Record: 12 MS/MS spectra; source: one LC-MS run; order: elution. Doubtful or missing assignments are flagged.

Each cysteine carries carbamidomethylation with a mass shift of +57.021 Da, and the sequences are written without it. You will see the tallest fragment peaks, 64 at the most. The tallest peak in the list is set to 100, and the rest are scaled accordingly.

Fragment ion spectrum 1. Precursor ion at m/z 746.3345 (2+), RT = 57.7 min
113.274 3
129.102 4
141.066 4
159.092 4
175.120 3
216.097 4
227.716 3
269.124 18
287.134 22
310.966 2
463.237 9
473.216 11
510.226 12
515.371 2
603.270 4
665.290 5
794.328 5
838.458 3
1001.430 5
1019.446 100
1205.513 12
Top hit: ASQWPQESDMGQK [90%]
Ion assignments:
113.274 3 ?
129.102 4 y1-H2O
141.066 4 b2-H2O
159.092 4 imm(W)
175.120 3 ?
216.097 4 int SQ
227.716 3 ?
269.124 18 b3-H2O
287.134 22 b3
310.966 2 ?
463.237 9 y4
473.216 11 b4
510.226 12 y9 2+
515.371 2 ?
603.270 4 y10 2+
665.290 5 y6
794.328 5 y7
838.458 3 ?
1001.430 5 y9-H2O
1019.446 100 y9
1205.513 12 y10

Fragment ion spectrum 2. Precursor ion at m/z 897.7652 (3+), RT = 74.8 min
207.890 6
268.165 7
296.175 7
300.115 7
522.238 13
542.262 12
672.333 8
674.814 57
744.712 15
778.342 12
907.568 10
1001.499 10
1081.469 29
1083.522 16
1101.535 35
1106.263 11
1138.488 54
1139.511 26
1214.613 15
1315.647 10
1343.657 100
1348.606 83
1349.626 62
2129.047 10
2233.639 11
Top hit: WSSTRPEVASIEPLGSSEQQCSQK [90%]
Ion assignments:
207.890 6 ?
268.165 7 int PLG
296.175 7 ?
300.115 7 ?
522.238 13 y4
542.262 12 b10-H2O 2+
672.333 8 b12 2+
674.814 57 y12 2+
744.712 15 ?
778.342 12 y6
907.568 10 ?
1001.499 10 ?
1081.469 29 y9
1083.522 16 b10-H2O
1101.535 35 b10
1106.263 11 ?
1138.488 54 y10
1139.511 26 ?
1214.613 15 b11
1315.647 10 ?
1343.657 100 b12
1348.606 83 y12
1349.626 62 ?
2129.047 10 ?
2233.639 11 ?

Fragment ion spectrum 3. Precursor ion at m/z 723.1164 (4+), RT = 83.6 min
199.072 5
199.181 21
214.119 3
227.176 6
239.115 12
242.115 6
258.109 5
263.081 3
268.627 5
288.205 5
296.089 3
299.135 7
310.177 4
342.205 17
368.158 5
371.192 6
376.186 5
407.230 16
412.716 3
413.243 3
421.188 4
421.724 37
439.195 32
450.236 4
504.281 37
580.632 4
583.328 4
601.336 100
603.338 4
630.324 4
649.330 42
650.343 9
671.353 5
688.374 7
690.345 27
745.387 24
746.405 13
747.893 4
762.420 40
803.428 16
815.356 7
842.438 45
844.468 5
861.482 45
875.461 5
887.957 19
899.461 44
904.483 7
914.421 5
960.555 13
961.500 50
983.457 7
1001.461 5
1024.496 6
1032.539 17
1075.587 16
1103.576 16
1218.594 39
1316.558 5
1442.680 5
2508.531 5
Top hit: HTEAPLLVVDKPVMEDSEGPGSPPPYK [99%]
Ion assignments:
199.072 5 ?
199.181 21 ?
214.119 3 ?
227.176 6 ?
239.115 12 b2
242.115 6 int PGS
258.109 5 ?
263.081 3 ?
268.627 5 b5 2+
288.205 5 ?
296.089 3 ?
299.135 7 int GPGS
310.177 4 y2
342.205 17 ?
368.158 5 b3
371.192 6 ?
376.186 5 ?
407.230 16 y3
412.716 3 y8-H2O 2+
413.243 3 ?
421.188 4 b4-H2O
421.724 37 y8 2+
439.195 32 b4
450.236 4 y9 2+
504.281 37 y4
580.632 4 ?
583.328 4 ?
601.336 100 y5
603.338 4 ?
630.324 4 ?
649.330 42 b6
650.343 9 ?
671.353 5 ?
688.374 7 y6
690.345 27 ?
745.387 24 y7
746.405 13 ?
747.893 4 ?
762.420 40 b7
803.428 16 ?
815.356 7 ?
842.438 45 y8
844.468 5 ?
861.482 45 b8
875.461 5 ?
887.957 19 b16 2+
899.461 44 y9
904.483 7 ?
914.421 5 ?
960.555 13 b9
961.500 50 ?
983.457 7 ?
1001.461 5 ?
1024.496 6 b19 2+
1032.539 17 ?
1075.587 16 b10
1103.576 16 ?
1218.594 39 ?
1316.558 5 ?
1442.680 5 ?
2508.531 5 ?
Probable second peptide in the scan: LIDAAGTLGTDELR, charge 2, m/z 722.89; its peaks: b2 at 227.176; y2 at 288.205; b3 at 342.205; b4 at 413.243; y6 at 690.345; y7 at 803.428; y9 at 961.500; y10 at 1032.539; y11 at 1103.576; y12 at 1218.594

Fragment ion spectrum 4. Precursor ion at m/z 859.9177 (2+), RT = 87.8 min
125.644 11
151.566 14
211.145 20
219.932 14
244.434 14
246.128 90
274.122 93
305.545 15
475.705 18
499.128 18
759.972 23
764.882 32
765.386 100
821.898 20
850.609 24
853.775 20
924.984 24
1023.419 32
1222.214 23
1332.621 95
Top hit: CILPLVTSGDEEEEK [60%] / something unlisted [40%]
Ion assignments:
125.644 11 ?
151.566 14 ?
211.145 20 int LP
219.932 14 ?
244.434 14 ?
246.128 90 a2
274.122 93 b2
305.545 15 ?
475.705 18 ?
499.128 18 ?
759.972 23 ?
764.882 32 ?
765.386 100 ?
821.898 20 ?
850.609 24 ?
853.775 20 ?
924.984 24 ?
1023.419 32 y9
1222.214 23 ?
1332.621 95 y12

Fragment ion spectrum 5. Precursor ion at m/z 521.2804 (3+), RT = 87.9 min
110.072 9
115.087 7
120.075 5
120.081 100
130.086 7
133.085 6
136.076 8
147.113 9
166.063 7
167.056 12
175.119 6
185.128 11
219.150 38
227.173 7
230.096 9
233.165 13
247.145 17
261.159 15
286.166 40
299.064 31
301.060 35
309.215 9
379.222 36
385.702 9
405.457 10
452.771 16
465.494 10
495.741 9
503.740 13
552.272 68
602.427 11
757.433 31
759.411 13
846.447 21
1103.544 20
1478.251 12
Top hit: VFLVPCSFSQHLK [99%]
Ion assignments:
110.072 9 imm(H)
115.087 7 ?
120.075 5 ?
120.081 100 imm(F)
130.086 7 y1-NH3
133.085 6 ?
136.076 8 ?
147.113 9 y1
166.063 7 ?
167.056 12 ?
175.119 6 ?
185.128 11 ?
219.150 38 a2
227.173 7 ?
230.096 9 ?
233.165 13 int FL-CO
247.145 17 b2
261.159 15 int FL
286.166 40 ?
299.064 31 ?
301.060 35 ?
309.215 9 ?
379.222 36 ?
385.702 9 ?
405.457 10 ?
452.771 16 ?
465.494 10 ?
495.741 9 ?
503.740 13 y8 2+
552.272 68 y9 2+
602.427 11 ?
757.433 31 ?
759.411 13 y6
846.447 21 y7
1103.544 20 y9
1478.251 12 ?

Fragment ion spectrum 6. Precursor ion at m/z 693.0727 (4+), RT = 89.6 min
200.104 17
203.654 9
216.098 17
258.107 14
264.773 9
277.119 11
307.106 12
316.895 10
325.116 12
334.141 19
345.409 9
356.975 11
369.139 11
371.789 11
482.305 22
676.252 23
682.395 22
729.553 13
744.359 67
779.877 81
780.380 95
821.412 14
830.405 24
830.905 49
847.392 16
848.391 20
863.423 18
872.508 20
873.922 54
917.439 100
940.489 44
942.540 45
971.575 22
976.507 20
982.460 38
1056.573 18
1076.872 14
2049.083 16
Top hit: EGSSFEGLESSTASSMELEELRHEK [90%]
Ion assignments:
200.104 17 ?
203.654 9 ?
216.098 17 ?
258.107 14 ?
264.773 9 ?
277.119 11 int FE
307.106 12 ?
316.895 10 ?
325.116 12 ?
334.141 19 int FEG
345.409 9 ?
356.975 11 ?
369.139 11 ?
371.789 11 ?
482.305 22 ?
676.252 23 b7-H2O
682.395 22 y5
729.553 13 ?
744.359 67 y12 2+
779.877 81 y13 2+
780.380 95 y13 2+ isotope
821.412 14 y14-H2O 2+
830.405 24 y14 2+
830.905 49 ?
847.392 16 ?
848.391 20 ?
863.423 18 ?
872.508 20 ?
873.922 54 y15 2+
917.439 100 y16 2+
940.489 44 y7
942.540 45 ?
971.575 22 ?
976.507 20 ?
982.460 38 ?
1056.573 18 ?
1076.872 14 ?
2049.083 16 ?

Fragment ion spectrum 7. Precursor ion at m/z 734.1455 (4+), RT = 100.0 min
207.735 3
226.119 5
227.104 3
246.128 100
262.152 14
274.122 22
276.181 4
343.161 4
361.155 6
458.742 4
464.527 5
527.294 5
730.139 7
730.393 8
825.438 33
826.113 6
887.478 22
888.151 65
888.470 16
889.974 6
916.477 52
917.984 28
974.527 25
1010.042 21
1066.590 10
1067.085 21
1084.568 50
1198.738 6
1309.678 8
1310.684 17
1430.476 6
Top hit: CLSVENVLALGKPDKPQPAPESVLESR [90%]
Ion assignments:
207.735 3 ?
226.119 5 int PQ
227.104 3 int PE
246.128 100 a2
262.152 14 y2
274.122 22 b2
276.181 4 ?
343.161 4 int VEN
361.155 6 b3
458.742 4 y8 2+
464.527 5 ?
527.294 5 ?
730.139 7 ?
730.393 8 ?
825.438 33 y15 2+
826.113 6 ?
887.478 22 y25 3+
888.151 65 ?
888.470 16 ?
889.974 6 ?
916.477 52 y8
917.984 28 y17 2+
974.527 25 y18 2+
1010.042 21 y19 2+
1066.590 10 y20 2+
1067.085 21 y20 2+ isotope
1084.568 50 y10
1198.738 6 ?
1309.678 8 y12
1310.684 17 ?
1430.476 6 ?

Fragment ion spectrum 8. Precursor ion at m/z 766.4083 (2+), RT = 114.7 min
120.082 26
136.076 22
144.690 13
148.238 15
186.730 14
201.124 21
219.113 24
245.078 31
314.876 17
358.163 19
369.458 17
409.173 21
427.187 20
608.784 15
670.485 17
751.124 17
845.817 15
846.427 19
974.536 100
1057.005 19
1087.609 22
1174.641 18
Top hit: EDLSLGLETQWLK [45%] / EDISLGLETQWLK [45%]
The I/L forms fit the peaks equally well.
Ion assignments (top candidate):
120.082 26 ?
136.076 22 ?
144.690 13 ?
148.238 15 ?
186.730 14 ?
201.124 21 int LS
219.113 24 ?
245.078 31 b2
314.876 17 ?
358.163 19 b3
369.458 17 ?
409.173 21 ?
427.187 20 b4-H2O
608.784 15 ?
670.485 17 ?
751.124 17 ?
845.817 15 ?
846.427 19 ?
974.536 100 y8
1057.005 19 ?
1087.609 22 y9
1174.641 18 y10

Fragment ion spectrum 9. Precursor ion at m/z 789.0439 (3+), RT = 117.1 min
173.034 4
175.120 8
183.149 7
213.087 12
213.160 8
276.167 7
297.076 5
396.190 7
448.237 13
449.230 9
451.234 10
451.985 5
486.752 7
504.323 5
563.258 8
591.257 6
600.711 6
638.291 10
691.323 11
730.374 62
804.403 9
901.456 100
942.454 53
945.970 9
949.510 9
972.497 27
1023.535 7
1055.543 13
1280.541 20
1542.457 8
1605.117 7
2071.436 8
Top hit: LVATDGAFSMDGDIAPLQDICR [90%]
Ion assignments:
173.034 4 ?
175.120 8 y1
183.149 7 ?
213.087 12 ?
213.160 8 b2
276.167 7 ?
297.076 5 ?
396.190 7 ?
448.237 13 y3
449.230 9 ?
451.234 10 y7 2+
451.985 5 ?
486.752 7 y8 2+
504.323 5 ?
563.258 8 y4
591.257 6 ?
600.711 6 ?
638.291 10 ?
691.323 11 y5
730.374 62 ?
804.403 9 y6
901.456 100 y7
942.454 53 ?
945.970 9 ?
949.510 9 ?
972.497 27 y8
1023.535 7 ?
1055.543 13 ?
1280.541 20 b13
1542.457 8 ?
1605.117 7 ?
2071.436 8 ?

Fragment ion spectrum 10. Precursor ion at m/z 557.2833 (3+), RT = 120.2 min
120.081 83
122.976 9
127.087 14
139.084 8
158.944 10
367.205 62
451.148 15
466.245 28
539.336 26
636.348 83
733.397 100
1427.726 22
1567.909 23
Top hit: LMSELESFPGLFSGR [60%] / something unlisted [40%]
Ion assignments:
120.081 83 imm(F)
122.976 9 ?
127.087 14 ?
139.084 8 ?
158.944 10 ?
367.205 62 y7 2+
451.148 15 ?
466.245 28 y4
539.336 26 ?
636.348 83 y6
733.397 100 y7
1427.726 22 ?
1567.909 23 ?

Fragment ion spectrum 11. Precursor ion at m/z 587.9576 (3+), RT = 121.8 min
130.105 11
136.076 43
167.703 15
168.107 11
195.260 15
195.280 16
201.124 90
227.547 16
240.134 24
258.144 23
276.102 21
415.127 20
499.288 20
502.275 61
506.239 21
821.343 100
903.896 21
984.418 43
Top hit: GSLFFLLYGEECAQK [90%]
Ion assignments:
130.105 11 ?
136.076 43 imm(Y)
167.703 15 ?
168.107 11 ?
195.260 15 ?
195.280 16 ?
201.124 90 int SL
227.547 16 ?
240.134 24 b3-H2O
258.144 23 b3
276.102 21 ?
415.127 20 ?
499.288 20 ?
502.275 61 ?
506.239 21 y4
821.343 100 y7
903.896 21 ?
984.418 43 y8

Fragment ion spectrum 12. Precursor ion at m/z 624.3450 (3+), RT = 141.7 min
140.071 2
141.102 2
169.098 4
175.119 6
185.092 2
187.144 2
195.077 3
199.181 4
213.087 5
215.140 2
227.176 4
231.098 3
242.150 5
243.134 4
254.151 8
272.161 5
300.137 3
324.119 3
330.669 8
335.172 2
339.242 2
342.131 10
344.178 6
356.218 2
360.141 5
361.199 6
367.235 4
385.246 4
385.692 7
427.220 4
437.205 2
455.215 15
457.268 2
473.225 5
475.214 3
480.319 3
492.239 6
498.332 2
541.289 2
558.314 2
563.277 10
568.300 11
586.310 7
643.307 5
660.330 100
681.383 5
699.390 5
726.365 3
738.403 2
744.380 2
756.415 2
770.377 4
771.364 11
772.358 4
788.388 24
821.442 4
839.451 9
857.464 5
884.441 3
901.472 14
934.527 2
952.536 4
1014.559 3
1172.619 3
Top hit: ETELLLGTLLQPAMWR [99%]
Ion assignments:
140.071 2 ?
141.102 2 int PA-CO
169.098 4 int PA
175.119 6 y1
185.092 2 ?
187.144 2 int TL-CO
195.077 3 ?
199.181 4 int LL-CO
213.087 5 b2-H2O
215.140 2 int TL
227.176 4 int LL
231.098 3 b2
242.150 5 int LQ
243.134 4 int EL
254.151 8 int LGT-H2O
272.161 5 int LGT
300.137 3 int PAM
324.119 3 ?
330.669 8 y5 2+
335.172 2 ?
339.242 2 ?
342.131 10 b3-H2O
344.178 6 ?
356.218 2 int ELL
360.141 5 b3
361.199 6 y2
367.235 4 ?
385.246 4 int LLGT
385.692 7 ?
427.220 4 ?
437.205 2 ?
455.215 15 b4-H2O
457.268 2 int TELL
473.225 5 b4
475.214 3 y3-NH3
480.319 3 ?
492.239 6 y3
498.332 2 ?
541.289 2 ?
558.314 2 a5
563.277 10 y4
568.300 11 b5-H2O
586.310 7 b5
643.307 5 y5-NH3
660.330 100 y5
681.383 5 b6-H2O
699.390 5 b6
726.365 3 ?
738.403 2 b7-H2O
744.380 2 ?
756.415 2 b7
770.377 4 ?
771.364 11 y6-NH3
772.358 4 ?
788.388 24 y6
821.442 4 ?
839.451 9 b8-H2O
857.464 5 b8
884.441 3 y7-NH3
901.472 14 y7
934.527 2 ?
952.536 4 b9-H2O
1014.559 3 y8
1172.619 3 y10

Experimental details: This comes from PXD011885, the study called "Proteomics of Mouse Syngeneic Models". The sample was taken from Mus musculus. Ten commonly used mouse syngeneic tumor models were characterised by proteomics, alongside genomics and transcriptomics, to compare them with human tumors for immuno-oncology model selection. Cells grown in vitro and tumors grown in immunocompetent strain-matched mice were split into membrane-enriched and soluble fractions. These runs are membrane fractions, one per model. Conditions of this sample: strain: F9; tumor type: teratocarcinoma; extract: membrane-enriched fraction. Digestion protease: trypsin. Recorded with HCD fragmentation (instrument: Q Exactive).